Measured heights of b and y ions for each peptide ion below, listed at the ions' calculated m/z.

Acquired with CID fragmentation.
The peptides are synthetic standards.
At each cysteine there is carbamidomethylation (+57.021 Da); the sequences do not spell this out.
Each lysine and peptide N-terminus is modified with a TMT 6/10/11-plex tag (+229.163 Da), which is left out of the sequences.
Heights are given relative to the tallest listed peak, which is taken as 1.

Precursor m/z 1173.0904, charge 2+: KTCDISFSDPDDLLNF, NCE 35
587.4281 [0.05] [b1]
688.4758 [0.02] [b2]
699.3786 [0.06] [b8(2+)]
756.8921 [0.92] [b9(2+)]
805.4185 [0.03] [b10(2+)]
833.4039 [0.27] [y7]
848.5064 [0.02] [b3]
862.9319 [0.22] [b11(2+)]
920.4454 [0.69] [b12(2+)]
948.4309 [0.02] [y8]
963.5334 [0.45] [b4]
976.9874 [0.38] [b13(2+)]
1033.5294 [0.33] [b14(2+)]
1035.4629 [0.02] [y9]
1076.6174 [0.21] [b5]
1090.5509 [0.68] [b15(2+)]
1269.5634 [0.02] [y11]
1310.7179 [0.13] [b7]
1382.6475 [0.04] [y12]
1397.7499 [0.08] [b8]
1512.7769 [1.00] [b9]
1724.8566 [0.02] [b11]
1839.8835 [0.02] [b12]
1952.9675 [0.02] [b13]

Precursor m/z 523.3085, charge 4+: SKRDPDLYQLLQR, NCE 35
175.1190 [0.01] [y1]
277.5253 [0.02] [b3(3+)]
303.1775 [0.01] [y2]
315.8676 [0.29] [b4(3+)]
348.2185 [0.01] [b5(3+)]
386.5608 [1.00] [b6(3+)]
416.2616 [0.05] [y3]
424.2555 [0.06] [b7(3+)]
473.2977 [0.04] [b4(2+)]
478.6100 [0.09] [b8(3+)]
529.3456 [0.04] [y4]
558.9908 [0.08] [b10(3+)]
579.3376 [0.03] [b6(2+)]
596.6855 [0.03] [b11(3+)]
635.8796 [0.02] [b7(2+)]
639.3717 [0.06] [b12(3+)]
657.4042 [0.04] [y5]
708.8834 [0.02] [y11(2+)]
717.4113 [0.04] [b8(2+)]
781.4406 [0.05] [b9(2+)]
820.4676 [0.02] [y6]
894.5247 [0.01] [b11(2+)]
933.5516 [0.14] [y7]
1145.6313 [0.03] [y9]

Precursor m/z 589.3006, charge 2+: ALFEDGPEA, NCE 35
301.2073 [0.15] [b1]
316.1503 [0.32] [y3]
373.1718 [0.21] [y4]
414.2914 [0.24] [b2]
488.1987 [0.56] [y5]
561.3598 [0.88] [b3]
617.2413 [0.12] [y6]
690.4024 [1.00] [b4]
764.3098 [0.09] [y7]
805.4293 [0.53] [b5]
862.4508 [0.91] [b6]

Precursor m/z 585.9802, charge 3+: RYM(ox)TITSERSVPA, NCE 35
187.1077 [0.50] [y2]
529.3093 [0.25] [y5]
549.7944 [0.50] [b7(2+)]
735.8823 [0.25] [b10(2+)]
745.3839 [1.00] [y7]
785.4164 [0.50] [b11(2+)]
846.4316 [0.75] [y8]

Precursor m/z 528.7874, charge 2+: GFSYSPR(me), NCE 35
189.1346 [0.16] [y1]
286.1874 [0.09] [y2]
287.1917 [0.13] [b1]
373.2194 [0.05] [y3]
434.2601 [0.16] [b2]
521.2921 [0.17] [b3]
536.2827 [0.05] [y4]
623.3148 [0.17] [y5]
684.3555 [0.30] [b4]
770.3832 [0.16] [y6]
771.3875 [1.00] [b5]
868.4402 [0.13] [b6]

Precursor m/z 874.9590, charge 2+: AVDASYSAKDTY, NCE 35
301.2073 [0.06] [b1]
400.2757 [0.06] [b2]
515.3027 [0.44] [b3]
582.2927 [0.01] [y8(2+)]
586.3398 [0.05] [b4]
673.3718 [0.05] [b5]
675.3248 [0.02] [y10(2+)]
676.3847 [0.17] [b9(2+)]
724.8589 [0.01] [y11(2+)]
733.8982 [1.00] [b10(2+)]
755.4137 [0.06] [y4]
784.4221 [0.26] [b11(2+)]
826.4508 [0.06] [y5]
836.4351 [0.05] [b6]
913.4828 [0.10] [y6]
923.4672 [0.04] [b7]
994.5043 [0.03] [b8]
1076.5461 [0.07] [y7]
1163.5781 [0.10] [y8]
1234.6154 [0.46] [y9]
1349.6422 [0.11] [y10]
1448.7107 [0.07] [y11]

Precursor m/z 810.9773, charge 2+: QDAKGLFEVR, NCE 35
274.1874 [0.27] [y2]
358.2288 [0.09] [b1]
403.2299 [0.02] [y3]
473.2557 [0.48] [b2]
479.7897 [0.02] [b5(2+)]
536.3318 [0.08] [b6(2+)]
539.3345 [0.02] [y7(2+)]
544.2928 [0.04] [b3]
550.2984 [0.06] [y4]
574.8531 [1.00] [y8(2+)]
609.8660 [0.12] [b7(2+)]
632.3666 [0.10] [y9(2+)]
663.3824 [0.04] [y5]
674.3873 [0.40] [b8(2+)]
720.4039 [0.15] [y6]
723.9215 [0.28] [b9(2+)]
901.5507 [0.09] [b4]
958.5722 [0.05] [b5]
1071.6562 [0.08] [b6]
1077.6617 [0.06] [y7]
1148.6989 [0.44] [y8]
1218.7247 [0.08] [b7]
1263.7258 [0.11] [y9]
1347.7672 [0.46] [b8]
1446.8357 [0.18] [b9]